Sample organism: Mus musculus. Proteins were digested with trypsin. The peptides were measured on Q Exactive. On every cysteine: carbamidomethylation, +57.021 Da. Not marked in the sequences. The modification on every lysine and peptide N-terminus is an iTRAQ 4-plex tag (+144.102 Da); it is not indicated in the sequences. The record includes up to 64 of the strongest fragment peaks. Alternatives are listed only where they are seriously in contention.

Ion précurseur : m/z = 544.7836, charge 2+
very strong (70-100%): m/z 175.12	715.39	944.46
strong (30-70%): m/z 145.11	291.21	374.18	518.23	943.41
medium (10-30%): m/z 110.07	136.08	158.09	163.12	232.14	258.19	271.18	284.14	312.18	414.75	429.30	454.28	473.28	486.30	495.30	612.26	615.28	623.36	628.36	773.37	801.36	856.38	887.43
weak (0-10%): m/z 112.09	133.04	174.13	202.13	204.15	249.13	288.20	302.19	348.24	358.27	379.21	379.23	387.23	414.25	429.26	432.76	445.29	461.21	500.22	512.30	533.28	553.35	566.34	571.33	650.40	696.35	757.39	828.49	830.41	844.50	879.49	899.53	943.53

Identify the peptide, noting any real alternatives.
GGDSGPWIR (confidence 0.99)

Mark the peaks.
{"y1": 175.12, "y6": 715.39, "b5": 518.23, "b3": 374.18, "tag ion": 145.11, "a7": 773.37, "b7": 801.36, "y1-NH3": 158.09, "y8": 887.43, "y5": 628.36, "b6": 615.28, "y2-NH3": 271.18, "y2": 288.20, "a1": 174.13, "b5-H2O": 500.22, "b1": 202.13, "b4": 461.21, "immonium R-NH3": 112.09, "y4": 571.33, "y7": 830.41}

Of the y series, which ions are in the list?
y1, y2, y4, y5, y6, y7 and y8.